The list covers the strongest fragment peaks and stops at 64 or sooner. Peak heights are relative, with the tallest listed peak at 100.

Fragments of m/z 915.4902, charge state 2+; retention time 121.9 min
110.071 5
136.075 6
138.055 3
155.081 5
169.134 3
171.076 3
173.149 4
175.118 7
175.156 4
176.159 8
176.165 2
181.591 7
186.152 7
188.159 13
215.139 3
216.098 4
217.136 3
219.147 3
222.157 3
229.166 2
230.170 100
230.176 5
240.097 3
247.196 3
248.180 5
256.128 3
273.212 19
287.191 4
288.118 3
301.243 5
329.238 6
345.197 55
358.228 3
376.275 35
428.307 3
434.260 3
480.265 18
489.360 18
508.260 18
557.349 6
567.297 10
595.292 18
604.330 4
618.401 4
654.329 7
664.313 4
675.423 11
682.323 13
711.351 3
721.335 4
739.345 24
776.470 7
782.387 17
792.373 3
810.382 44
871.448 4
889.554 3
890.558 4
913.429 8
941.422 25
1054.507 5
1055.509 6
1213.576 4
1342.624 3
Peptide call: (tmt)-DYSSGAMLTGELK(tmt)
Chance of being right: 99%
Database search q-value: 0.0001 | Residues the ladder does not order: none
Ion assignments: 136.075 = immonium Y | 215.139 = LT internal | 216.098 = SGA internal | 230.170 = cleaved tag | 288.118 = TGE internal | 345.197 = b1 | 376.275 = y1 | 480.265 = a2 | 489.360 = y2 | 508.260 = b2 | 567.297 = a3 | 595.292 = b3 | 618.401 = y3 | 654.329 = a4 | 664.313 = b4-H2O | 675.423 = y4 | 682.323 = b4 | 711.351 = a5 | 721.335 = b5-H2O | 739.345 = b5 | 776.470 = y5 | 782.387 = a6 | 792.373 = b6-H2O | 810.382 = b6 | 889.554 = y6 | 913.429 = a7 | 941.422 = b7 | 1054.507 = b8 | 1055.509 = b8 13C

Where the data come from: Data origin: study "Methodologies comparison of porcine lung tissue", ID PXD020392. The biological material was derived from Sus scrofa domesticus. Sample details: material: lung tissue; tmt mix: control and hydrogen sulfide inhalation lung samples; fraction: fraction 4. The digestion used trypsin. Setup: Orbitrap Fusion Lumos, HCD.